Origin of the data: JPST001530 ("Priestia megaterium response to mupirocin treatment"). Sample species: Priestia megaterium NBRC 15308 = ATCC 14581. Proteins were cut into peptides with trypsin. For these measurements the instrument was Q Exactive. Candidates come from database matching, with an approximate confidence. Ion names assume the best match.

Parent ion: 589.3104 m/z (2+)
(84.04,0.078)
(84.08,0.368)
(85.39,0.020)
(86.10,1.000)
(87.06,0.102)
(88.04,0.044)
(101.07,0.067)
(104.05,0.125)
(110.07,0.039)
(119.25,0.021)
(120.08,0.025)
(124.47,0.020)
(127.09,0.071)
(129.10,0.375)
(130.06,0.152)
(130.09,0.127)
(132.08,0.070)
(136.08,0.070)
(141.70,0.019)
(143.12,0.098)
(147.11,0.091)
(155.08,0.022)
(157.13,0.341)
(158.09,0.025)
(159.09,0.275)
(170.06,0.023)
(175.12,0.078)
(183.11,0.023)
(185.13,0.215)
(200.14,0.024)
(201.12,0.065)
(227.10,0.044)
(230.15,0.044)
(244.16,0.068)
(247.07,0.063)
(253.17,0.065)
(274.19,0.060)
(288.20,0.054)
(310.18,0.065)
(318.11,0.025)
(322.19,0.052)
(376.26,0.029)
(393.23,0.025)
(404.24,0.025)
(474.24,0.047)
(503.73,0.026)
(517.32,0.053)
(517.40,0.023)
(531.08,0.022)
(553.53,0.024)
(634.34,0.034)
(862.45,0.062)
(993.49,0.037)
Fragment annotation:
- 84.04: imm(E-H2O)
- 84.08: imm(K-NH3)
- 86.10: imm(L/I)
- 88.04: imm(D)
- 104.05: imm(M)
- 129.10: y1-H2O
- 130.09: y1-NH3
- 147.11: y1
- 157.13: a2
- 185.13: b2
- 230.15: int TK
- 247.07: int MD
- 376.26: y3
- 634.34: y5
- 862.45: y7
- 993.49: y8
Shortlist:
1. IAMDIEETKK 0.99
Molecular formula: C50H88N12O18S
Monoisotopic mass: 1176.6060 Da
Bonds covered: 5 of 9
Protein: Septum site-determining protein divIVA (divIVA, A0A0B6AXS6)
Position in protein: 114-123
Precursor neutral mass: 1176.606 Da